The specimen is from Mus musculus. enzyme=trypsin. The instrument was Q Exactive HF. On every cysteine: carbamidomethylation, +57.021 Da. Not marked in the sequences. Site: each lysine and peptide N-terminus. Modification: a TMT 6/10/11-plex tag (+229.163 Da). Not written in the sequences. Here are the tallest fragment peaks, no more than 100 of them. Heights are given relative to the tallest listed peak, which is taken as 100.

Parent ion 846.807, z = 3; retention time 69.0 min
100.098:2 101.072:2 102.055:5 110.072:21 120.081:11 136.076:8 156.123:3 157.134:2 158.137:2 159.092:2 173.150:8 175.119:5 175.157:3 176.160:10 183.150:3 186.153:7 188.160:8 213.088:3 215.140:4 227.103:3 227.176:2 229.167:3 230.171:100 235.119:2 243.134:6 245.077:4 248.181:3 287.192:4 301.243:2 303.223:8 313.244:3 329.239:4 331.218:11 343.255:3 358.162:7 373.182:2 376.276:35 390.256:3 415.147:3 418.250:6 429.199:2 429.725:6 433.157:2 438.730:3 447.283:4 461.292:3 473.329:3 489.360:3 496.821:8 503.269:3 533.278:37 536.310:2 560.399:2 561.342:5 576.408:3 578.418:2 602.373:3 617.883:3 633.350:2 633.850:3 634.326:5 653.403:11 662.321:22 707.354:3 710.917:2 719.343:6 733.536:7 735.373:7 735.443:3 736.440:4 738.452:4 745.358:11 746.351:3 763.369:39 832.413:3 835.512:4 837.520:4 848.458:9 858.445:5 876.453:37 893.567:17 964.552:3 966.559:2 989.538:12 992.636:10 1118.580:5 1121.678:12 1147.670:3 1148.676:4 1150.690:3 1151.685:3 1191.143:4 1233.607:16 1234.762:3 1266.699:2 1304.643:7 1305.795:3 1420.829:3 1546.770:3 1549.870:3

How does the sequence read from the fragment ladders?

The uncharged mass of the precursor at m/z 846.807 (3+) is 2537.399 Da.

y series, C-terminal end first, starting from the mass of water plus a proton (19.018):
y1 376.276: +357.258 = K(+229.16)
y2 733.536: +357.260 = K(+229.16)
y3 893.567: +160.031 = C(+57.02)
y4 992.636: +99.069 = V
y5 1121.678: +129.042 = E
y6 1234.762: +113.084 = L/I
y7 1305.795: +71.033 = A
y8 1420.829: +115.034 = D
y9 1549.870: +129.041 = E
From the end of the y ladder to the whole peptide (MH+): 988.54 = an unread stretch

Start at 1.007 (a proton) and follow the b series from the N-terminus:
b1 331.218: +330.211 = T with the terminal +229.16
b2 418.250: +87.032 = S
b3 533.278: +115.028 = D
b4 662.321: +129.043 = E
b5 763.369: +101.048 = T
b6 876.453: +113.084 = L/I
b7 989.538: +113.085 = L/I
b8 1118.580: +129.042 = E
b9 1233.607: +115.027 = D
b10 1304.643: +71.036 = A
b12 1546.770: +242.127 = a mass that would fit E + L/I

The peptide that matches is TSDETLLEDAIEVCKK, with a calculated mass of 2537.387 Da. The ladders do not distinguish L from I.

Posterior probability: 0.99
Explained peaks: 102.055 [imm E] | 215.140 [internal TL] | 227.176 [internal LL] | 230.171 [whole tag] | 243.134 [internal LE] | 245.077 [internal DE] | 303.223 [a1] | 331.218 [b1] | 358.162 [internal LED] | 376.276 [y1] | 390.256 [a2] | 418.250 [b2] | 429.199 [internal LEDA] | 433.157 [internal SDET] | 447.283 [y3(2+)] | 496.821 [y4(2+)] | 533.278 [b3] | 561.342 [y5(2+)] | 617.883 [y6(2+)] | 634.326 [a4] | 653.403 [y7(2+)] | 662.321 [b4] | 710.917 [y8(2+)] | 733.536 [y2] | 735.373 [a5] | 745.358 [b5-H2O] | 763.369 [b5] | 848.458 [a6] | 858.445 [b6-H2O] | 876.453 [b6] | 893.567 [y3] | 989.538 [b7] | 992.636 [y4] | 1118.580 [b8] | 1121.678 [y5] | 1233.607 [b9] | 1234.762 [y6] | 1304.643 [b10] | 1305.795 [y7] | 1420.829 [y8] | 1546.770 [b12] | 1549.870 [y9]